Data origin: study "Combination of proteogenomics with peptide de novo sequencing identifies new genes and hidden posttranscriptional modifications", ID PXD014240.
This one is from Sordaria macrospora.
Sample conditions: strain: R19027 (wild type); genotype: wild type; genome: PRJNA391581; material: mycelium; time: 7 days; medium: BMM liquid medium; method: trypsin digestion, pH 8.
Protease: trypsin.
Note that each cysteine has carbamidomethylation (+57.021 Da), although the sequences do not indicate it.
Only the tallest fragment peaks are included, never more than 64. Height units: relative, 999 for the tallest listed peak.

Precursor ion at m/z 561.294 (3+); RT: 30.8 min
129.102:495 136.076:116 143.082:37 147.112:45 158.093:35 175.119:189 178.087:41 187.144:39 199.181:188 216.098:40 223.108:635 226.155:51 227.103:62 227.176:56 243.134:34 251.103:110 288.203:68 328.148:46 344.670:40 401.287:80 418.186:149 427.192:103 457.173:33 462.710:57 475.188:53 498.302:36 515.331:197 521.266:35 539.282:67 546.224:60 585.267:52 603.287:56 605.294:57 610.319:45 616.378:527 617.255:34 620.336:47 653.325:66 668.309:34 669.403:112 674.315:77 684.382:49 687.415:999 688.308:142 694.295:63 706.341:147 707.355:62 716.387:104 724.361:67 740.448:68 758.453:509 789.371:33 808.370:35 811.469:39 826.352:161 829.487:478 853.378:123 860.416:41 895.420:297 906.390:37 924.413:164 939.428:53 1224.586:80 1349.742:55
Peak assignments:
imm Y	136.076
int(AA)	143.082
y1-NH3	158.093
y1	175.119
int(IL-CO)	199.181
int(TN)	216.098
a2	223.108
int(KP)	226.155
int(PE)	227.103
int(IL)	227.176
b2	251.103
y2	288.203
int(PET)	328.148
b6-H2O^2+	344.670
y3	401.287
b7-H2O^2+	418.186
b7^2+	427.192
b8^2+	462.710
int(PETM(+15.99))	475.188
y4-NH3	498.302
y4	515.331
int(PETM(+15.99)A)	546.224
b5	605.294
y5	616.378
y6-H2O	669.403
y13-CH4SO^2+	684.382
y6	687.415
b6	706.341
y13^2+	716.387
y7-H2O	740.448
y7	758.453
y8	829.487
b7	853.378
b8-CH4SO	860.416
b8	924.413
Peptide matches:
* SYKPETM(+15.99)AAATNILR (prob. 0.90)
Mods: oxidation on M7 | Calculated monoisotopic mass: 1680.8505 Da | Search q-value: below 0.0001 | Stretches of unproven order: S1-Y2, K3-E5